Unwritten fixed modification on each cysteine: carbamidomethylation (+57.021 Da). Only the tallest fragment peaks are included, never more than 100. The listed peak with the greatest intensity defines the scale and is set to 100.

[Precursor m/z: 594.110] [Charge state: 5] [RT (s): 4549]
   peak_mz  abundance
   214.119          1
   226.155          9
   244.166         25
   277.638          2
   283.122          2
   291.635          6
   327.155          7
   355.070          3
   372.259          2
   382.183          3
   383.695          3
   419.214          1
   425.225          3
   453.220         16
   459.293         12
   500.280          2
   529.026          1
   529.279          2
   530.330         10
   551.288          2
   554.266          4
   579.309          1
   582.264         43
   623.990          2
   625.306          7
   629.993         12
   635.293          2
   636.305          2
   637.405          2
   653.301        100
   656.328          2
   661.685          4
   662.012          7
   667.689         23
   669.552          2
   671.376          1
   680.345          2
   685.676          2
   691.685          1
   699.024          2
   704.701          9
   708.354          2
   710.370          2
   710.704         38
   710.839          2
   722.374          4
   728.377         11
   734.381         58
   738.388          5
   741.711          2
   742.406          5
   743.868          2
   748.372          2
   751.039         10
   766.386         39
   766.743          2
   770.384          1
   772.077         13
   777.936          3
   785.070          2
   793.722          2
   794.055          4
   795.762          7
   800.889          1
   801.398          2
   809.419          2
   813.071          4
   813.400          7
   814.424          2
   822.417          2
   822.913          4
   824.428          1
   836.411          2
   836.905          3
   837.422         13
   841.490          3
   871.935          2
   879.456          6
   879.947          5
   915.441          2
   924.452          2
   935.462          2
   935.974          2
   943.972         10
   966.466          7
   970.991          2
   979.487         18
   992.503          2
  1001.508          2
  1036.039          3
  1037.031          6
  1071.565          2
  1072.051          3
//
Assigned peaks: 244.166 (y2), 372.259 (y3), 459.293 (y4), 530.330 (y5), 629.993 (y16³⁺), 667.689 (y17³⁺), 710.704 (y18³⁺), 734.381 (y19³⁺), 772.077 (y20³⁺), 795.762 (y21³⁺), 382.183 (b3), 453.220 (b4), 582.264 (b5), 291.635 (b5²⁺), 653.301 (b6), 327.155 (b6²⁺), 766.386 (b7), 383.695 (b7²⁺), 837.422 (b8), 419.214 (b8²⁺), 966.466 (b9), 748.372 (b14²⁺), 551.288 (b15³⁺), 751.039 (b20³⁺), 813.071 (b21³⁺), 226.155 (y2-H2O), 935.974 (y16-NH3²⁺), 283.122 (b5-NH3²⁺), 635.293 (b6-H2O), 425.225 (a4), 554.266 (a5), 625.306 (a6), 738.388 (a7), 813.400 (b21³⁺ 13C)
Possible peptides:
* [-17.0265]-QRNAEALAELSESLRNRAEEWASKPK [very strong, 99%]
Molecular formula: C126H204N40O43
Share of listed intensity explained: 73%
Bonds covered: 15 of 25
Protein match: Probable E3 ubiquitin-protein ligase IRF2BPL (IRF2BPL, Q9H1B7)
Position in protein: 348-373
Measured neutral mass: 2965.514 Da
Order not shown by the fragments: Q1-N3, S11-L14, N16-E20, P25-K26

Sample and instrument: This sample is of Homo sapiens origin. Recorded for this sample: strain: U2OS; treatment: untreated; time: 0 h; extract: His10-SUMO-2 conjugate purification (denaturing). Enzyme: trypsin. Peptides were fragmented with HCD.